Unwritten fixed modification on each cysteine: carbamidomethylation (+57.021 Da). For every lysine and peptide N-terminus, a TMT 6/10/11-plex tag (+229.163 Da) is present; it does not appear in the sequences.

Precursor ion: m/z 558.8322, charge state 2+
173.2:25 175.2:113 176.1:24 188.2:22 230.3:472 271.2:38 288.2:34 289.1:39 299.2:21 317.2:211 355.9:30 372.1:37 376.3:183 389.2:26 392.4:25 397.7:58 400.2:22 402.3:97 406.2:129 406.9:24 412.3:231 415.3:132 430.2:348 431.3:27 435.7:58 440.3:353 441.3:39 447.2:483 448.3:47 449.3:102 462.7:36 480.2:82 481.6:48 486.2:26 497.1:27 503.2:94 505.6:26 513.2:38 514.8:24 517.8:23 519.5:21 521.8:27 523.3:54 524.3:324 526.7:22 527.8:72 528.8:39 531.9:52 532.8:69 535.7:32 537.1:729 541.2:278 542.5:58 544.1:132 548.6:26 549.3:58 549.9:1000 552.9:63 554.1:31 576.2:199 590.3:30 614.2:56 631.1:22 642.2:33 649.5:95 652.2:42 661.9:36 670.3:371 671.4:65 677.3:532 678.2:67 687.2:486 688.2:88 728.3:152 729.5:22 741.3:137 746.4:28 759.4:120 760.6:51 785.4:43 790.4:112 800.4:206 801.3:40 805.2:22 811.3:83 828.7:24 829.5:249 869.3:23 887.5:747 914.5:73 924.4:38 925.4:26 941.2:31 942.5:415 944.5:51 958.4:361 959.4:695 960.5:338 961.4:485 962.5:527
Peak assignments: {"y1+ +R": 175.2, "y2+ +L": 288.2, "y3+ +T": 389.2, "y4+ +N": 503.2, "y5+ +S": 590.3, "y6+ +P": 687.2, "y7+ +L": 800.4, "b1+ +S": 317.2, "b2+ +L": 430.2, "b5+ +PSN": 728.3, "b6+ +T": 829.5, "b7+ +L": 942.5, "y3-NH3+": 372.1, "y4-NH3+": 486.2, "b2-H2O+": 412.3, "b6-H2O+": 811.3, "b7-H2O+": 924.4, "a1+": 289.1, "a2+": 402.3, "a7+": 914.5, "precursor-H2O++": 549.9, "b2+ isotope": 431.3, "y6+ isotope": 688.2, "y7+ isotope": 801.3}
Call: SLPSNTLR
Reliability: 99%
PTMs: only the fixed ones | Chemical formula: C45[13C]4H86N13[15N]O15 | Mass error: -0.3 ppm | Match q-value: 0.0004 | Protein match: CAP-GLY domain containing linker protein 1 (Clip1, D3Z3M7) | Organism: Mus musculus | Order not shown by the fragments: none

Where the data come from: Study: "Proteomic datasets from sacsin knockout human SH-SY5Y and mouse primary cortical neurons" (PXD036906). Organism(s): Mus musculus. Proteins were cut into peptides with trypsin. The peptide ions were fragmented by CID. Low-resolution MS/MS; allow 0.5 m/z on fragment masses.